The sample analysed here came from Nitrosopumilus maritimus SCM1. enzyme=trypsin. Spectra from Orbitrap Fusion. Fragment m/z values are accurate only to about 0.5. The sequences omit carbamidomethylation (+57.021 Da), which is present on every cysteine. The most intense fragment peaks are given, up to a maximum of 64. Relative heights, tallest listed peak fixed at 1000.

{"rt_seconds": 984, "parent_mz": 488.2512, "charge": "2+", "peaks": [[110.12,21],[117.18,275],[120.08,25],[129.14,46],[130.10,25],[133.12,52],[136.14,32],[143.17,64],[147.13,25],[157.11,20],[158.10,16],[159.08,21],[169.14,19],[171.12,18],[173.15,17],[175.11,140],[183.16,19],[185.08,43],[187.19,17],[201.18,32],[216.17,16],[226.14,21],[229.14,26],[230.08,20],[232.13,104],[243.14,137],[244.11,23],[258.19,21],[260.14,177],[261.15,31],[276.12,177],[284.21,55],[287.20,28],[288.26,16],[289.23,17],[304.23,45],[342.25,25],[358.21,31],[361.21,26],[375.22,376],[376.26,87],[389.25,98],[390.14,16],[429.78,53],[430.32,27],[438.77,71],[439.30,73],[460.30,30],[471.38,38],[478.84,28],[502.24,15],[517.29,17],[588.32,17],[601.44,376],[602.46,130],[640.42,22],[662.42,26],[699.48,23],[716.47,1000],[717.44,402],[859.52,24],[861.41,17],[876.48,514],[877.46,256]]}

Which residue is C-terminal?
R (arginine).

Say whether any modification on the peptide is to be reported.
No modification to report.

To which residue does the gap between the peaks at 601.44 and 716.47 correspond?
The gap comes to 115.03. The residue that fits is aspartate (D), residue mass 115.03.

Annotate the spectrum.
y_6: 716.47
y_7: 876.48
y_6 isotope: 717.44
y_5: 601.44
y_3 or b_3: 375.22
y_7 isotope: 877.46
b_2: 260.14
y_1: 175.11
b_2-NH3: 243.14
y_5 isotope: 602.46
a_2: 232.13
y_7^2+: 438.77
y_2: 304.23
a_4: 460.30
y_2-NH3: 287.20
y_7-NH3: 859.52
y_6-NH3: 699.48
y_1-H2O: 157.11

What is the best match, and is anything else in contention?
1. VCDILAER, probability 0.99

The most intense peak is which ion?
You are looking at y_6 at m/z 716.47, which corresponds to the last 6 residues (DILAER), charge 1+.

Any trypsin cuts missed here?
None present.

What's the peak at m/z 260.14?
At m/z 260.14: b_2, corresponding to the first 2 residues (VC), charge 1+.

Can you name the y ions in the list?
y1, y2, y5, y6 and y7.